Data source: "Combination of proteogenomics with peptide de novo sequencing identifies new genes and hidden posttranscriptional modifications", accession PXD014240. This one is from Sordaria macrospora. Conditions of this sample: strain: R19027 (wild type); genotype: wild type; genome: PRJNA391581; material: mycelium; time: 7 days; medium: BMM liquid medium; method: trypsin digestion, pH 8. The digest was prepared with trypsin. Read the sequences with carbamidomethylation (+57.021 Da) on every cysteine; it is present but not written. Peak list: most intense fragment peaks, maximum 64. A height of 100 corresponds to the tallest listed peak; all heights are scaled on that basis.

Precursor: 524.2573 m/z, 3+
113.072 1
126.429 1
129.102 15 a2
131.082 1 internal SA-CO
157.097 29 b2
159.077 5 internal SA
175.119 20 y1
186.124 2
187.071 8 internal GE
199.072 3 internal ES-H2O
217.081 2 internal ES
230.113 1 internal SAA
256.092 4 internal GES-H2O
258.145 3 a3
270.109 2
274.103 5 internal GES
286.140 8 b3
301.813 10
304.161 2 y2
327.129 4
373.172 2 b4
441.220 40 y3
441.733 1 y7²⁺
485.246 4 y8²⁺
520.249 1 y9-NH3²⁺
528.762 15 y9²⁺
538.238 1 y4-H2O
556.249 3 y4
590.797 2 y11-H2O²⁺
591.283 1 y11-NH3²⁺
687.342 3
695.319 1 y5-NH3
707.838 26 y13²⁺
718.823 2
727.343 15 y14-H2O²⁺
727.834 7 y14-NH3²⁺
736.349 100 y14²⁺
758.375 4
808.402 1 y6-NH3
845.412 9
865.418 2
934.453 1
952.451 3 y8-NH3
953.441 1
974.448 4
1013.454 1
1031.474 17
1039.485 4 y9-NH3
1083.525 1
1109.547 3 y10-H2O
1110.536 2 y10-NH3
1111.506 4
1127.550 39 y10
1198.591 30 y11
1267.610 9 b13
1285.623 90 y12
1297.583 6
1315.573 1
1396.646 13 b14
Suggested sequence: VGESAASSGLRDHER
Estimated probability: 99%
Mods: none | Backbone bonds with an ion: 12 of 14 | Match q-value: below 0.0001 | From protein: Uncharacterized protein (SMACR_00704, A0A8S8ZYA0) | Protein positions: 412-426 | Organism: Sordaria macrospora